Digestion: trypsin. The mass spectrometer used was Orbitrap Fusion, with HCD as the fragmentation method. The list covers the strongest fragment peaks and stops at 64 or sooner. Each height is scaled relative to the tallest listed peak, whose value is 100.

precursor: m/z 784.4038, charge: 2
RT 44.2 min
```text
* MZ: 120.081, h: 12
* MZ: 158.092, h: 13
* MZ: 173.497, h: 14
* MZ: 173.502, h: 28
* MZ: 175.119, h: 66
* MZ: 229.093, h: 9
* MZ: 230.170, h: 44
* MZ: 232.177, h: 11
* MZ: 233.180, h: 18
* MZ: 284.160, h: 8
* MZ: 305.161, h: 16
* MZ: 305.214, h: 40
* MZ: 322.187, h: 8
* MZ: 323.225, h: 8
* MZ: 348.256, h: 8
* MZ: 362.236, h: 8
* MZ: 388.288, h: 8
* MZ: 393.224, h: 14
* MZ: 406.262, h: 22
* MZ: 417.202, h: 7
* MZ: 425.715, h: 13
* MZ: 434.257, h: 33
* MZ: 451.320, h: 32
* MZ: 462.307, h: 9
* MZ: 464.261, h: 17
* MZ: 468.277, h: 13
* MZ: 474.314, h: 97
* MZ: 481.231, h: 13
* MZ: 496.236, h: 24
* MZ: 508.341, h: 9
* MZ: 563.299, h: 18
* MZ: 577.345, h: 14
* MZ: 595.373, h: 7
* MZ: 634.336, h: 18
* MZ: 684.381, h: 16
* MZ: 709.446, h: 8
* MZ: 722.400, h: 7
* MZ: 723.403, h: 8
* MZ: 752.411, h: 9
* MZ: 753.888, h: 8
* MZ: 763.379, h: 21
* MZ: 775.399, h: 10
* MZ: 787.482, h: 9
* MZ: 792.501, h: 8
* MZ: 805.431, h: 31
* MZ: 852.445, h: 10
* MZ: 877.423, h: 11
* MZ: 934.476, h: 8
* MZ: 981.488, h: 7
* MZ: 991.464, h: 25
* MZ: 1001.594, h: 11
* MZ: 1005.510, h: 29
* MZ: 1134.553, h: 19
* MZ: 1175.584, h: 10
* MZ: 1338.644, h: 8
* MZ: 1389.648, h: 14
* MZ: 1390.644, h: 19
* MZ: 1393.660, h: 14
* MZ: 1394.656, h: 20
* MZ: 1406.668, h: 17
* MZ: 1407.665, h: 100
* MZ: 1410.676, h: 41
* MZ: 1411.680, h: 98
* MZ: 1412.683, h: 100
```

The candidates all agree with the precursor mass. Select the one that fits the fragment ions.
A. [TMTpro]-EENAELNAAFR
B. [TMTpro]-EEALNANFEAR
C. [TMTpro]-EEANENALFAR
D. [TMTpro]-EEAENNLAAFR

The answer is [TMTpro]-EEAENNLAAFR, option D. Matches among the b and y ions: 10 for A, 7 for B, 12 for C and 16 for D.

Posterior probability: 0.99
Annotated peaks:
120.08	imm. F
158.09	y_1-NH3
175.12	y_1
305.16	y_2-NH3
305.21	cleaved tag
322.19	y_2
393.22	y_3
406.26	a_1
434.26	b_1
464.26	y_4
563.30	b_2
577.35	y_5
634.34	b_3
763.38	b_4
775.40	parent-H2O++
805.43	y_7
877.42	b_5
934.48	y_8
991.46	b_6
1005.51	y_9
1134.55	y_10
1175.58	b_8